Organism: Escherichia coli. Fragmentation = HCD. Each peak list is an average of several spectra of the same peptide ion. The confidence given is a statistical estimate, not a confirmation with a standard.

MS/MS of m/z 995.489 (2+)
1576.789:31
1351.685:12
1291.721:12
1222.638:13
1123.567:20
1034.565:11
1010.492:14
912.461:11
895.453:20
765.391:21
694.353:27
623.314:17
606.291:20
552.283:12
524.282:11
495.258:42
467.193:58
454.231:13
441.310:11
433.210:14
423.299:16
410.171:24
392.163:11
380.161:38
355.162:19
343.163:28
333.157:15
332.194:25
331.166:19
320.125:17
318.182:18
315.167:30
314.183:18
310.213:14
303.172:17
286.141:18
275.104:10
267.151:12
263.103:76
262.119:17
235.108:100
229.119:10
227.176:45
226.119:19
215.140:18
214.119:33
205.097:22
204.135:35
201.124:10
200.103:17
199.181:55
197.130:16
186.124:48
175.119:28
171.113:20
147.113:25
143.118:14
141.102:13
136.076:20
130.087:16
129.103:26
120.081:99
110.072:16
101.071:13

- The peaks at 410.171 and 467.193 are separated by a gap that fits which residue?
  The distance between the peaks is 57.022, which fits the residue mass of glycine (G), 57.021.

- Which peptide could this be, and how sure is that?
  DFFGLVDGLNFAAQYQGK
Chance of being right: 99%

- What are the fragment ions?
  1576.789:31 n/a
1351.685:12 n/a
1291.721:12 n/a
1222.638:13 n/a
1123.567:20 n/a
1034.565:11 n/a
1010.492:14 n/a
912.461:11 y8
895.453:20 n/a
765.391:21 y7
694.353:27 y6
623.314:17 y5
606.291:20 y5-NH3
552.283:12 n/a
524.282:11 n/a
495.258:42 y4
467.193:58 b4
454.231:13 n/a
441.310:11 n/a
433.210:14 n/a
423.299:16 n/a
410.171:24 b3
392.163:11 b3-H2O
380.161:38 n/a
355.162:19 n/a
343.163:28 n/a
333.157:15 int NFA
332.194:25 y3
331.166:19 n/a
320.125:17 n/a
318.182:18 int FGL
315.167:30 y3-NH3
314.183:18 y3-H2O
310.213:14 n/a
303.172:17 n/a
286.141:18 int DGL
275.104:10 n/a
267.151:12 n/a
263.103:76 b2
262.119:17 int NF
235.108:100 a2
229.119:10 n/a
227.176:45 n/a
226.119:19 n/a
215.140:18 n/a
214.119:33 n/a
205.097:22 int FG
204.135:35 y2
201.124:10 n/a
200.103:17 int AQ
199.181:55 n/a
197.130:16 n/a
186.124:48 y2-H2O
175.119:28 n/a
171.113:20 int GL
147.113:25 y1
143.118:14 int GL-CO
141.102:13 n/a
136.076:20 Imm-Y
130.087:16 y1-NH3
129.103:26 y1-H2O
120.081:99 Imm-F
110.072:16 n/a
101.071:13 Imm-Q

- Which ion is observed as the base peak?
  m/z 235.108 is due to a2, that is, the first 2 residues (DF), charge 1+, minus CO.

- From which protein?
  Putative outer membrane porin protein NmpC (nmpC, P21420), residues 161 to 178.